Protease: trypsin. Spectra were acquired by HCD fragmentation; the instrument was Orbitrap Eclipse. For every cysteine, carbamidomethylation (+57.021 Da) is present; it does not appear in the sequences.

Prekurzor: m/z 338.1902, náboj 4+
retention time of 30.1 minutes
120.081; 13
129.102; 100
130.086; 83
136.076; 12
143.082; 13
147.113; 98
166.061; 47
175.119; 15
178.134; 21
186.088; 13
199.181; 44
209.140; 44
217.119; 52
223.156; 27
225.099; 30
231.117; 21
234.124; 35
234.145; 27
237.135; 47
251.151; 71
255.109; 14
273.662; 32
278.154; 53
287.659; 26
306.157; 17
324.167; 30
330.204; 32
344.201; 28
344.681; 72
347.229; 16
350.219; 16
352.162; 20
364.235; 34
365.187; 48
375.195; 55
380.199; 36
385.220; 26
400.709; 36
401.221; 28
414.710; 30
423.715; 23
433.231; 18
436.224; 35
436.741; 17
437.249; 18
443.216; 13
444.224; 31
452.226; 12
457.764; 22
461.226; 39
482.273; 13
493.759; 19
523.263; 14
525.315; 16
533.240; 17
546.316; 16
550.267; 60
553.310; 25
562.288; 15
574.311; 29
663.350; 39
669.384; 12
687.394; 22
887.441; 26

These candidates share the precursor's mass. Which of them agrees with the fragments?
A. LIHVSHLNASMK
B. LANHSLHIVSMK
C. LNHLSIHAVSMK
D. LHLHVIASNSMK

A, LIHVSHLNASMK. The b and y ion matches total 16 for A, 6 for B, 4 for C and 6 for D.

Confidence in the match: very strong
Identified fragments:
147.113 → y1
278.154 → y2
365.187 → y3
436.224 → y4
550.267 → y5
663.350 → y6
400.709 → y7²⁺
887.441 → y8
444.224 → y8²⁺
493.759 → y9²⁺
562.288 → y10²⁺
375.195 → y10³⁺
364.235 → b3
687.394 → b6
344.201 → b6²⁺
457.764 → b8²⁺
129.102 → y1-H2O
130.086 → y1-NH3
533.240 → y5-NH3
669.384 → b6-H2O
199.181 → a2
306.157 → int HVS-H2O
324.167 → int HVS
350.219 → int IHV
437.249 → int IHVS
452.226 → int SHLN
461.226 → int HVSH